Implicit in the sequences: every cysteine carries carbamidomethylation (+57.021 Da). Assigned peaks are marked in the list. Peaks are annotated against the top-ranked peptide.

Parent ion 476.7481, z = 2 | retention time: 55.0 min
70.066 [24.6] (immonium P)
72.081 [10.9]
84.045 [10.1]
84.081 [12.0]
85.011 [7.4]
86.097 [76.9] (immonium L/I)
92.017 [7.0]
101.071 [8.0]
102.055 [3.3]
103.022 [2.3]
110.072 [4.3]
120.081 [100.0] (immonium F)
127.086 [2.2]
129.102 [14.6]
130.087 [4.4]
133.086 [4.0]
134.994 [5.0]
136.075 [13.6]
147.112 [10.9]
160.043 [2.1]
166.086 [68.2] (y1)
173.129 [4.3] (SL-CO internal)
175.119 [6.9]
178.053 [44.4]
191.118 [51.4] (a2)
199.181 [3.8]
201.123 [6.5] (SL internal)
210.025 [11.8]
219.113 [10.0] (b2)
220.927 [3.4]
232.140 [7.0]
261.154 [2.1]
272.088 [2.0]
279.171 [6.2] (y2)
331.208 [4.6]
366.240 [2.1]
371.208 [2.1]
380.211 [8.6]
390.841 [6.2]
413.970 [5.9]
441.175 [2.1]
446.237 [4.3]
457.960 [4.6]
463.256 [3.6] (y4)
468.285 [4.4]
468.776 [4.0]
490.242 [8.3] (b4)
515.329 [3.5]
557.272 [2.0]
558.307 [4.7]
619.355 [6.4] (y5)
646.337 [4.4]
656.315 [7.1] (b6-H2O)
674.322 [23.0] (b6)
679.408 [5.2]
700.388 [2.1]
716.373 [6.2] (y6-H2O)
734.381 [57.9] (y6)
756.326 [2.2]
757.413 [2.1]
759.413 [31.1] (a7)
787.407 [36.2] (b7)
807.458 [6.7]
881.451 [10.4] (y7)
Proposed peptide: AFDRPSLF (99%)
PTMs: none; Molecular formula: C45H65N11O12; Calculated monoisotopic mass: 951.4814 Da; Explained intensity: 65%; Bond coverage: 6 of 7; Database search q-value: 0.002; Source protein: Zinc finger protein 564 (ZNF564, Q8TBZ8); Species: Homo sapiens; Neutral mass: 951.482 Da; Cleavage: one end was not made by the enzyme; Stretches of unproven order: P5-S6

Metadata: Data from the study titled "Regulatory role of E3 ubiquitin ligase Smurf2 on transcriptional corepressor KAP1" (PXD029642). organism=Homo sapiens. Experimental condition: strain: HEK293T; material: cells; genotype: FLAG-KAP1 overexpression. Proteins were cut into peptides with trypsin. Note that the data were acquired on Q Exactive with HCD fragmentation.